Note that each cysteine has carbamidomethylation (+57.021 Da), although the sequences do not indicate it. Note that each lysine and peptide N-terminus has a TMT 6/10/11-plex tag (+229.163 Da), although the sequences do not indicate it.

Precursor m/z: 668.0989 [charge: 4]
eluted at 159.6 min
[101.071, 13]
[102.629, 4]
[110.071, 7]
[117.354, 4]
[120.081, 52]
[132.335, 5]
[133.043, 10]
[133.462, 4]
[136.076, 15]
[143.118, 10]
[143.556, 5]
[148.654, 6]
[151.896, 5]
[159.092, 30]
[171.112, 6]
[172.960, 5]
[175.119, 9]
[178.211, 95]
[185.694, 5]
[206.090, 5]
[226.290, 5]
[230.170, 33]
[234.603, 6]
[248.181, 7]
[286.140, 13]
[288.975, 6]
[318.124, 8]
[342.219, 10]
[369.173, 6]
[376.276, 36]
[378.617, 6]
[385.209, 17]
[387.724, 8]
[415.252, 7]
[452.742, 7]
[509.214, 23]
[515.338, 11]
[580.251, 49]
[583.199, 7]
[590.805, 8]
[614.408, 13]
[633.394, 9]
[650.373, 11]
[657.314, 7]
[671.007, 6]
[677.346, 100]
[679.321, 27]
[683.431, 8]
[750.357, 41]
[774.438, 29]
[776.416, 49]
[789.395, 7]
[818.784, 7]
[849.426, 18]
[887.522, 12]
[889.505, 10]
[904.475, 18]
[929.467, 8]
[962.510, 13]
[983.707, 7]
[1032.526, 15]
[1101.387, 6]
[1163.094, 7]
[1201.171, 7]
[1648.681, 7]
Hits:
* ANFDVQQFAGTWLLVAVASSCR | 99%
Modifications: only the fixed ones; Elemental formula: C117[13C]4H186N31[15N]O34S; Theoretical neutral mass: 2668.3634 Da; Precursor error: +1.1 ppm; Matched intensity: 52%; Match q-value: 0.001; Neutral mass: 2668.366 Da; Order not fixed by the main ion series: A1-N2, F3-D4, F8-L13, S19-C21
Annotation:
* 175.119 = y1 +R
* 509.214 = y4 +SSC
* 580.251 = y5 +A
* 679.321 = y6 +V
* 750.357 = y7 +A
* 849.426 = y8 +V
* 962.510 = y9 +L
* 415.252 = b2 +AN
* 677.346 = b4 +FD
* 776.416 = b5 +V
* 904.475 = b6 +Q
* 1032.526 = b7 +Q
* 318.124 = y2-NH3
* 143.118 = VA-CO internal
* 171.112 = VA internal
* 101.071 = Q immonium
* 120.081 = F immonium
* 133.043 = C(cam) immonium
* 159.092 = W immonium
* 230.170 = whole tag

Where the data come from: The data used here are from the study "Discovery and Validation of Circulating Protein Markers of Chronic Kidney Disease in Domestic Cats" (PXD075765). Organism of origin: Felis catus. Digestion enzyme: trypsin. Instrument of acquisition: Orbitrap Fusion Lumos.